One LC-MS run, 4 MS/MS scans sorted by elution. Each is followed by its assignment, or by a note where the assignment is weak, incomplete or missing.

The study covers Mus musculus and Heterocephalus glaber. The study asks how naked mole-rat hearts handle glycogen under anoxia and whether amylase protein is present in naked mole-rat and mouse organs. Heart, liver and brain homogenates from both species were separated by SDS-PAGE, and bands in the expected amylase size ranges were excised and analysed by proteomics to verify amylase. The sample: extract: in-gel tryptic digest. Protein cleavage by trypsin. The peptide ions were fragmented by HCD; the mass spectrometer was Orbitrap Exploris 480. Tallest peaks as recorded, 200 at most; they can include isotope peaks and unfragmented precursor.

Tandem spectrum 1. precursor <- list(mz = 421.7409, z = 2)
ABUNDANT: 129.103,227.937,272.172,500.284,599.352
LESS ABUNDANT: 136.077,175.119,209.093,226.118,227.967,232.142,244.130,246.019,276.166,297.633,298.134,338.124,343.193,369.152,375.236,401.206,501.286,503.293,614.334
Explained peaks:
y1 +R	175.119
y2 +P	272.172
y4 +EV	500.284
y5 +V	599.352
b2 +KD	244.130
b2-H2O	226.118
y4 iso1	501.286
Candidates, best first:
* KDVEVPR - 0.75

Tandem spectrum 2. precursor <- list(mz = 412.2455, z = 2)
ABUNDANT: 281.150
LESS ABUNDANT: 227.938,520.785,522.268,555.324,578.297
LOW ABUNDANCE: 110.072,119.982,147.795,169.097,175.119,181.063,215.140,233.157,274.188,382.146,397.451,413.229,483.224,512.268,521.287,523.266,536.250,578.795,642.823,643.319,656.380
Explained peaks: no ion series assigned
Candidates, best first: none found

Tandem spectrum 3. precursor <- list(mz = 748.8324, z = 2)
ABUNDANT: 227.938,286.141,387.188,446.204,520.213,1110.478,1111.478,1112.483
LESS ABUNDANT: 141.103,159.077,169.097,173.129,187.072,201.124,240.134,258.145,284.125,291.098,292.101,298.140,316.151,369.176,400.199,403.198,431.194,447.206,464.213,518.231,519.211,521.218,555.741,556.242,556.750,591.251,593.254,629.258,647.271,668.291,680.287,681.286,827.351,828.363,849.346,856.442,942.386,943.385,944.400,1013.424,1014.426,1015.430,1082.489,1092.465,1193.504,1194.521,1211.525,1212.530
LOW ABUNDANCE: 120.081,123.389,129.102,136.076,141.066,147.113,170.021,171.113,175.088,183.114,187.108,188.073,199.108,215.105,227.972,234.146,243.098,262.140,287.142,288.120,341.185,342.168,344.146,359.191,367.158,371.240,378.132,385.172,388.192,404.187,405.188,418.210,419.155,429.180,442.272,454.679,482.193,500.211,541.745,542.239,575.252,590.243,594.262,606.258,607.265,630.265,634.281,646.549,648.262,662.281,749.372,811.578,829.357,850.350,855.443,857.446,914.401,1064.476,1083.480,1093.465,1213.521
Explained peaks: no ion series assigned
Candidates, best first: no confident match

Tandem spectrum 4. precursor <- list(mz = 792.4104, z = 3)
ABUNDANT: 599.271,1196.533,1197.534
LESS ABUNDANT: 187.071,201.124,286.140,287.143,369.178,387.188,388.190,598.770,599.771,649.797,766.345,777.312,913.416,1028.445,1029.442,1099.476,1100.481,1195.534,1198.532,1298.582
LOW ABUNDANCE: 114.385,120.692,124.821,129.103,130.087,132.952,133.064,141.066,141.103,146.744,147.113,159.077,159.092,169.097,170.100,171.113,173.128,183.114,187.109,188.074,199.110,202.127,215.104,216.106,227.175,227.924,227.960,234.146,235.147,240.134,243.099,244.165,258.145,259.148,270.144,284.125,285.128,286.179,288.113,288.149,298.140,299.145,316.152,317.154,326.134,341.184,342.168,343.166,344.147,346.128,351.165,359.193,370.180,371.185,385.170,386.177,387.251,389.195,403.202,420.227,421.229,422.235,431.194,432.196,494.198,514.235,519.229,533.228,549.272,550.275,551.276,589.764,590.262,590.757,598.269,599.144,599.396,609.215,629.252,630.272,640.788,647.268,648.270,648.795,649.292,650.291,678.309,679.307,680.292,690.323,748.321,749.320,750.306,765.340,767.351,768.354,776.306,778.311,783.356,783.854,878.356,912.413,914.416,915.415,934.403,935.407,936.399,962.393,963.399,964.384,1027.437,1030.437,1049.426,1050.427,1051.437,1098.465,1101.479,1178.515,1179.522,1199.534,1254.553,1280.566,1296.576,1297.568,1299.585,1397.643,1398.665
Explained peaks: no ion series assigned
Candidates, best first: no peptide assigned